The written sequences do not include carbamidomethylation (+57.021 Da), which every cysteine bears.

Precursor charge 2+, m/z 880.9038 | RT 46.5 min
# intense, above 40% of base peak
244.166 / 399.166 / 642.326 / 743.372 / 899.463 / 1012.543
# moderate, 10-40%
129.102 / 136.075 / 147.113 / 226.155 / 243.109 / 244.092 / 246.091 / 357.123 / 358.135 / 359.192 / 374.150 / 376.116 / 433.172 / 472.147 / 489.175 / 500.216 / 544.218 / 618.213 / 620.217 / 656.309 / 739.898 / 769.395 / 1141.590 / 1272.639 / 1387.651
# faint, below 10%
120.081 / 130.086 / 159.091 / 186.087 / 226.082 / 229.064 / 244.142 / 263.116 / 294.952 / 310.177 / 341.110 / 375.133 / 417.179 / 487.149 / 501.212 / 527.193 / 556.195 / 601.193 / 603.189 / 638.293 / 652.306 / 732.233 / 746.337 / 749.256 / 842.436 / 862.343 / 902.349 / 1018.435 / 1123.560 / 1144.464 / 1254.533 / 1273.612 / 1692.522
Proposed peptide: MNQDMEIGVTPWDPK
Confidence: near certain, 99%
Not ruled out: none
Chemical formula: C76H117N19O25S2 | Taxon: Homo sapiens | Order not fixed by the main ion series: M1-N2, P11-W12
Ions assigned:
129.10 y1-H2O
130.09 y1-NH3
147.11 y1
159.09 imm. W
226.16 y2-H2O
229.06 b2-NH3
243.11 int. NQ
244.09 int. QD
244.17 y2
246.09 b2
357.12 b3-NH3
358.14 int. NQD
359.19 y3
374.15 b3
375.13 int. QDM
376.12 int. DME
399.17 int. PWD
472.15 b4-NH3
489.18 b4
500.22 int. TPWD
603.19 b5-NH3
620.22 b5
642.33 y5
732.23 b6-NH3
743.37 y6
749.26 b6
842.44 y7
862.34 b7
899.46 y8
1012.54 y9
1018.44 b9
1141.59 y10
1272.64 y11
1387.65 y12

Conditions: The origin of the sample is Homo sapiens. The experiment used HCD for fragmentation.